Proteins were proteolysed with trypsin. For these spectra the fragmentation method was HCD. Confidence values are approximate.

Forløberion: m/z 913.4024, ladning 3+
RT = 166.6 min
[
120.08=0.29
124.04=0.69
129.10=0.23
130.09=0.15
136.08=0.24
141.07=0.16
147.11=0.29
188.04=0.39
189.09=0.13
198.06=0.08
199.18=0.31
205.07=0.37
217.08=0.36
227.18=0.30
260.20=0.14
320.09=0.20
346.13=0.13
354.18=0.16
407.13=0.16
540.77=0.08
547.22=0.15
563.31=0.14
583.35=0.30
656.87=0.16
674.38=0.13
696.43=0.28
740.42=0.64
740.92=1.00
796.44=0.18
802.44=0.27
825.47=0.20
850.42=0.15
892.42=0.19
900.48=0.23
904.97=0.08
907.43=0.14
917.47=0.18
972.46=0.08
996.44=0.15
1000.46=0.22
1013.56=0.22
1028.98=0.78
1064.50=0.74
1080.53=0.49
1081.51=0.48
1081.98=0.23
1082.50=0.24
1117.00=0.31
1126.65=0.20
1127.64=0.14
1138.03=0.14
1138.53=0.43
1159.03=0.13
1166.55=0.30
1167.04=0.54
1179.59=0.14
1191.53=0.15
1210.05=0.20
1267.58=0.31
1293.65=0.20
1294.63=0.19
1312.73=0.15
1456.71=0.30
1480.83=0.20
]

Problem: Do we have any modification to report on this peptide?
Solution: Yes; oxidation on M2.

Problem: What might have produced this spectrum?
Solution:
1) GM[Oxidation]DSGFAGGEDEIYNVYDQAWRGGK, 99%

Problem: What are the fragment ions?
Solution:
| m/z | ion |
|---|---|
| 1028.98 | y(18)++ |
| 1064.50 | y(19)++ |
| 1167.04 | y(21)++ isotope |
| 1080.53 | y(9)+ |
| 205.07 | b(2)+ |
| 1267.58 | y(23)++ |
| 1456.71 | y(12)+ |
| 1166.55 | y(21)++ |
| 120.08 | imm. F |
| 147.11 | y(1)+ |
| 802.44 | y(7)+ |
| 136.08 | imm. Y |
| 129.10 | y(1)-H2O+ |
| 1000.46 | y(17)++ |
| 320.09 | b(3)+ |
| 1293.65 | y(11)+ |
| 1210.05 | y(22)++ |
| 917.47 | y(8)+ |
| 407.13 | b(4)+ |
| 141.07 | b(2)-CH4SO+ |
| 547.22 | b(6)-CH4SO+ |
| 130.09 | y(1)-NH3+ |
| 1138.03 | y(20)++ |
| 907.43 | y(15)++ |
| 1179.59 | y(10)+ |
| 674.38 | y(6)+ |
| 540.77 | y(9)++ |

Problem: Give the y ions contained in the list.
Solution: y1, y6, y7, y8, y9, y10, y11, y12, y15, y17, y18, y19, y20, y21, y22 and y23.

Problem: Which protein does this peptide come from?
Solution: SNW domain-containing protein 1 (SNW1, Q13573), residues 417 to 441.

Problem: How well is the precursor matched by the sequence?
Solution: The theoretical value, m/z 913.3978, yields a relative error of +5.1 ppm.